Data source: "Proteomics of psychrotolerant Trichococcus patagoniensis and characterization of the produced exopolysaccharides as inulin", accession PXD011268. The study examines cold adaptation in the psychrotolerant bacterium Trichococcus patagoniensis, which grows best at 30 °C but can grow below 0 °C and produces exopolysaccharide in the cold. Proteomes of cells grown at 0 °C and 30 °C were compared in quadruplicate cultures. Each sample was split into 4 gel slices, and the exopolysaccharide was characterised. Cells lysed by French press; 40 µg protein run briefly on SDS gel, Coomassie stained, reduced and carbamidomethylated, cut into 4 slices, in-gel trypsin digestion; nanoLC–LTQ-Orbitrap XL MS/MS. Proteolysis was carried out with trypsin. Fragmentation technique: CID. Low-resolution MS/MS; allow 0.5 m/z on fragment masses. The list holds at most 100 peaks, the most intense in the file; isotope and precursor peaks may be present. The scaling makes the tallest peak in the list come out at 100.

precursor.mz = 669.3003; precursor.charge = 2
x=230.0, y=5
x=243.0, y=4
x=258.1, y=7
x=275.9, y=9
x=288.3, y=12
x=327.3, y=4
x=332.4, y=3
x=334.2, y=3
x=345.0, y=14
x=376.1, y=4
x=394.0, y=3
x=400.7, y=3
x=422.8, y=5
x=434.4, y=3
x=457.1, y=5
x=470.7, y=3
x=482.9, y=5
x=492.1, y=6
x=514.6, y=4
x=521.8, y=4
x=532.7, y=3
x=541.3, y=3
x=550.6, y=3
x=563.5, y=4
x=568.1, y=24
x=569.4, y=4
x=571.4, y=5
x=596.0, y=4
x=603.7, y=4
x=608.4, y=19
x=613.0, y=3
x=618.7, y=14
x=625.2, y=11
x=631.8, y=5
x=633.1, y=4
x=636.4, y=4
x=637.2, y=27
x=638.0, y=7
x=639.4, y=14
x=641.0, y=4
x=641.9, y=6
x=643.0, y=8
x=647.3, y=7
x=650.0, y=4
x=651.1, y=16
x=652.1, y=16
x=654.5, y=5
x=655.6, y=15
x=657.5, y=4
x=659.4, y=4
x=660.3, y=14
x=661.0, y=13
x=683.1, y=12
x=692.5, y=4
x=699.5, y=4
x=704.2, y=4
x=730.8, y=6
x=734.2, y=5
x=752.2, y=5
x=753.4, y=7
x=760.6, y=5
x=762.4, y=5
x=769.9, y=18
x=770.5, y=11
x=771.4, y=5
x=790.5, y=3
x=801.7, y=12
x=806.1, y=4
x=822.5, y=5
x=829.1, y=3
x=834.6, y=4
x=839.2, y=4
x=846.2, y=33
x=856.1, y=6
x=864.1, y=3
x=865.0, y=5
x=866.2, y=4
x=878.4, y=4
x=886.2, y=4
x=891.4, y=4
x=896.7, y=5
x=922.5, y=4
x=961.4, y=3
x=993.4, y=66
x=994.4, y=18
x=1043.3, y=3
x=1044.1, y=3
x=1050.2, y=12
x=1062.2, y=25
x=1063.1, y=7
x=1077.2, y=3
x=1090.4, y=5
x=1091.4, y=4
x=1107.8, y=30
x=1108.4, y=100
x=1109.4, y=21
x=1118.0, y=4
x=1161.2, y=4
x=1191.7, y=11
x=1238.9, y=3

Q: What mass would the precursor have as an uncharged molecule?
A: 1336.586 Da, where the mass equals 2 times (m/z − 1.00728).

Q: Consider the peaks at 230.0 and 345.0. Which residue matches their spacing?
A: The separation is 115.0, consistent with aspartate (D) at residue mass 115.0.

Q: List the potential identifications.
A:
- TKDFYDYEEK	very high, 99%

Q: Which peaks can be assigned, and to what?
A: y2+ (275.9), y4+ (568.1), y5+ (683.1), y6+ (846.2), y7+ (993.4), y8+ (1108.4), y9++ (618.7), b2+ (230.0), b3+ (345.0), b4+ (492.1), b8+ (1062.2), y2-H2O+ (258.1), b5-H2O+ (637.2), b6-H2O+ (752.2), prec-H2O++ (660.3), prec-NH3++ (661.0), y7+ isotope (994.4), b8+ isotope (1063.1), y8+ isotope (1109.4)

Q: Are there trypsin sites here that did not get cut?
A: 1, C-terminal to K2.

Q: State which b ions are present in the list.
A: b2, b3, b4 and b8.

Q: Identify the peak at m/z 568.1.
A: m/z 568.1 represents y4+, namely the last 4 residues (YEEK), charge 1+.